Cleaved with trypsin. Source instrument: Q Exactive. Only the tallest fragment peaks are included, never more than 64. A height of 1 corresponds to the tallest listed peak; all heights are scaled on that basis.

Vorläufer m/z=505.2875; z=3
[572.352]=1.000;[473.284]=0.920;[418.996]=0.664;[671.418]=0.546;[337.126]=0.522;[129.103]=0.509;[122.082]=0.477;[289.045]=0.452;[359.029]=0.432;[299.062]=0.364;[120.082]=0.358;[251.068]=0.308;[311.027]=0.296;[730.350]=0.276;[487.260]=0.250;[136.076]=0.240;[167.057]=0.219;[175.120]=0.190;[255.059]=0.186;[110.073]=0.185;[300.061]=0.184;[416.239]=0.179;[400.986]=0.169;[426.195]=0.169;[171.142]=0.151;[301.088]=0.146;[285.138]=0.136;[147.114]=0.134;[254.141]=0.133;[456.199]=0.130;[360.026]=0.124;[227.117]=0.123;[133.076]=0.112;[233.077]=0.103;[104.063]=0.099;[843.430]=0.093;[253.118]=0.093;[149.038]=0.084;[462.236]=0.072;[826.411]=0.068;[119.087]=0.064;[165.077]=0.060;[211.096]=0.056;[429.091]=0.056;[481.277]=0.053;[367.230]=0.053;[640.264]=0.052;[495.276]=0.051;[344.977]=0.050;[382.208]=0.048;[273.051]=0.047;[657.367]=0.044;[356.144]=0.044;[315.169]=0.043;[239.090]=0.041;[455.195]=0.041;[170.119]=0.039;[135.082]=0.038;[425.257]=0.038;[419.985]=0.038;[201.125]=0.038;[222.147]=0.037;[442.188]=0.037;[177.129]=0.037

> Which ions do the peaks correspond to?
175.120 is y1 +R, 473.284 is y4 +GIQ, 572.352 is y5 +V, 671.418 is y6 +V, 315.169 is b3 +DAK, 462.236 is b4 +F, 730.350 is b7 +PNG, 843.430 is b8 +L, 826.411 is b8-NH3, 382.208 is int PNGL, 481.277 is int PNGLV, 120.082 is immonium F

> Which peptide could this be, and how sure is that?
DAKFPNGLVVGIQR [0.99]

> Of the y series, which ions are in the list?
y1, y4, y5 and y6.

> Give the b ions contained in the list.
b3, b4, b7 and b8.